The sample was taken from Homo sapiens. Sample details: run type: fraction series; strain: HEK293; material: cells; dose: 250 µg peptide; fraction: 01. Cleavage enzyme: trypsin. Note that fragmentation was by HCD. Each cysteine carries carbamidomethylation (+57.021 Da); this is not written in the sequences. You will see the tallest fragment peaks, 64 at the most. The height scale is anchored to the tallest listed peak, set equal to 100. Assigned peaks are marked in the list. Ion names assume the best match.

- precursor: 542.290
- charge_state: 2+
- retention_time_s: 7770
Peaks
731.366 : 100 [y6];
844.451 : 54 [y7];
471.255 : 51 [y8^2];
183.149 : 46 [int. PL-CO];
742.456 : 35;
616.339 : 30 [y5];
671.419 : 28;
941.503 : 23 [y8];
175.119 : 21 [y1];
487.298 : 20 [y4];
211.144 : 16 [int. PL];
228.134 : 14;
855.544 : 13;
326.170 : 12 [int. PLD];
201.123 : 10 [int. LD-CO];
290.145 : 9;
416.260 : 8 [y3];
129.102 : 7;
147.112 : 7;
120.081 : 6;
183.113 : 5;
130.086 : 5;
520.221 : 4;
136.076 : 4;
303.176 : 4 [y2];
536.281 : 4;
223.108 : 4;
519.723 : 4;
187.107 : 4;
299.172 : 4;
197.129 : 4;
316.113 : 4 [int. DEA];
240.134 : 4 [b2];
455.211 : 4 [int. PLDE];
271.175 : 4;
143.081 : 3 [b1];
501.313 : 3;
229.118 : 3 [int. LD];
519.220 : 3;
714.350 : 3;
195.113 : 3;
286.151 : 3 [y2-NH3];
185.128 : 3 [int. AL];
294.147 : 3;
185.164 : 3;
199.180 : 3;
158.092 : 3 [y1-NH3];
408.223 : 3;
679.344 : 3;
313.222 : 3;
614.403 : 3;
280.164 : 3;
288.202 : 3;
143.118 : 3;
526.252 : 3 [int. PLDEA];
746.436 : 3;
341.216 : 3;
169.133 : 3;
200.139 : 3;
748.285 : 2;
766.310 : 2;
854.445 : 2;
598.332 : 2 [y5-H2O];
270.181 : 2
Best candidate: [Carbamyl]-VPLDEALQR - very strong, 99%
Modified residues: carbamylation on the N-terminus; Matched intensity: 65%; Backbone bonds with an ion: 8 of 8; From protein: Plectin (PLEC, Q15149); Residues: 4543-4551; Taxon: Homo sapiens; Order not shown by the fragments: none